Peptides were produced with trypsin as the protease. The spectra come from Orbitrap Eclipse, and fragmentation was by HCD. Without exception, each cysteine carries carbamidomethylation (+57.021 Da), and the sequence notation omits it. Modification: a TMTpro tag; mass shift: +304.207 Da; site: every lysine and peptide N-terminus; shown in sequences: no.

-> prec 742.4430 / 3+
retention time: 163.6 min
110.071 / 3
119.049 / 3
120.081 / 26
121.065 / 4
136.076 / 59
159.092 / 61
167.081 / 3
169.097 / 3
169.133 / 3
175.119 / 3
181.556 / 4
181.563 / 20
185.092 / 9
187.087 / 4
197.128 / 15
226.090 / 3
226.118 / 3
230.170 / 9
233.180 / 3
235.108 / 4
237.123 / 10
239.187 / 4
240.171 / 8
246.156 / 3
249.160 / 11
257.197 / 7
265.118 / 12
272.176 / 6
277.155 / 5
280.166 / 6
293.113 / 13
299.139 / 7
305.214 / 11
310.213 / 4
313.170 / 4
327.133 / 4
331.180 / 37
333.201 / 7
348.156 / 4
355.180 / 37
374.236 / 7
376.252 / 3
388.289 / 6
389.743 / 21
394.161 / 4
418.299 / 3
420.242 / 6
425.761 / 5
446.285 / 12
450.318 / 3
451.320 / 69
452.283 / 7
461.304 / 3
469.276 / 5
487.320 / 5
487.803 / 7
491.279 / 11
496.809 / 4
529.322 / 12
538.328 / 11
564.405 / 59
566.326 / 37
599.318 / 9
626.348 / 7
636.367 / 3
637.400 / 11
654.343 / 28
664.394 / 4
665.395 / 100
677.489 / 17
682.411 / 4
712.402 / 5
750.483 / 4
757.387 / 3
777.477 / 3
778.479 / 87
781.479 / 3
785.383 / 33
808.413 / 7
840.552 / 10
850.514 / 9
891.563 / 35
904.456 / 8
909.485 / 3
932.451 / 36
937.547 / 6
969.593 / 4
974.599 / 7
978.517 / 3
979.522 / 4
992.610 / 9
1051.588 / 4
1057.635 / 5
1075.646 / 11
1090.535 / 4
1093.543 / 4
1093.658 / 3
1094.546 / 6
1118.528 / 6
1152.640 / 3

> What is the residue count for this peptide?
Length: 13 residues.

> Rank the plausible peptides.
FNVLLTTYEYIIK, probability 99%

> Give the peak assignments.
y1 = 451.320; y2 = 564.405; y3 = 677.489; y4 = 840.552; y5 = 969.593; b1 = 452.283; b2 = 566.326; b3 = 665.395; b4 = 778.479; b5 = 891.563; b6 = 992.610; b7 = 1093.658; b6-H2O = 974.599; b7-H2O = 1075.646; a2 = 538.328; a3 = 637.400; a4 = 750.483; int(TY-CO) = 237.123; int(YI-CO) = 249.160; int(TY) = 265.118; int(YI) = 277.155; int(YE) = 293.113; int(TYE) = 394.161; imm(F) = 120.081; imm(Y) = 136.076; tag ion = 305.214

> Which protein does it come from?
SWI/SNF-related matrix-associated actin-dependent regulator of chromatin subfamily A member 2 (SMARCA2, P51531), residues 823 to 835; it is shared, with other genes numbering 1.

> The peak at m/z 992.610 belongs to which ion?
The m/z 992.610 peak is b6, meaning the first 6 residues (FNVLLT), charge 1+.

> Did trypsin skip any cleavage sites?
Missed cleavages: none.

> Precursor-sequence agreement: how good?
Calc. m/z 742.4408, error +3.0 ppm.